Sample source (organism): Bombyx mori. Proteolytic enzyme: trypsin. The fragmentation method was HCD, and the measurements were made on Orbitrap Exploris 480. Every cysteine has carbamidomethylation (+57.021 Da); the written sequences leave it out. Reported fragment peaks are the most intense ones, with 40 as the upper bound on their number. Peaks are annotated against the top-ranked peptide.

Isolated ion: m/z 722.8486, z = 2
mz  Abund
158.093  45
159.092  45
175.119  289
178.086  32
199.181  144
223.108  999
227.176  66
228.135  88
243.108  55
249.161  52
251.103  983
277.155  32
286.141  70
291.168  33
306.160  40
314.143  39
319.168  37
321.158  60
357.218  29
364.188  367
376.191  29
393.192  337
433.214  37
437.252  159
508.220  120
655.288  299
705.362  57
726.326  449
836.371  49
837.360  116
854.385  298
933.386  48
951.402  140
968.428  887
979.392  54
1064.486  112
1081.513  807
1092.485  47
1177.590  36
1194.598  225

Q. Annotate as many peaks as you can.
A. 158.093 = y1-NH3, 175.119 = y1, 199.181 = int IL-CO, 223.108 = a2, 227.176 = int IL, 228.135 = int LN, 243.108 = int NQ, 249.161 = int YI-CO, 251.103 = b2, 277.155 = int YI, 306.160 = y2, 364.188 = b3, 393.192 = y3, 508.220 = y4, 655.288 = y5, 726.326 = y6, 836.371 = y7-H2O, 837.360 = y7-NH3, 854.385 = y7, 951.402 = y8-NH3, 968.428 = y8, 1064.486 = y9-NH3, 1081.513 = y9, 1194.598 = y10

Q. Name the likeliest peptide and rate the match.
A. SYILNQAFDSMR, near certain

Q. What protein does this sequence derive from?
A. GB1/RHD3-type G domain-containing protein (101745423, A0A8R1WJH9), residues 500 to 511.

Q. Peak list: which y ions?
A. y1, y2, y3, y4, y5, y6, y7, y8, y9 and y10.

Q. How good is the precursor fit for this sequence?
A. The deviation from the calculated m/z of 722.8481 is +0.7 ppm.

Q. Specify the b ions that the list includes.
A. b2 and b3.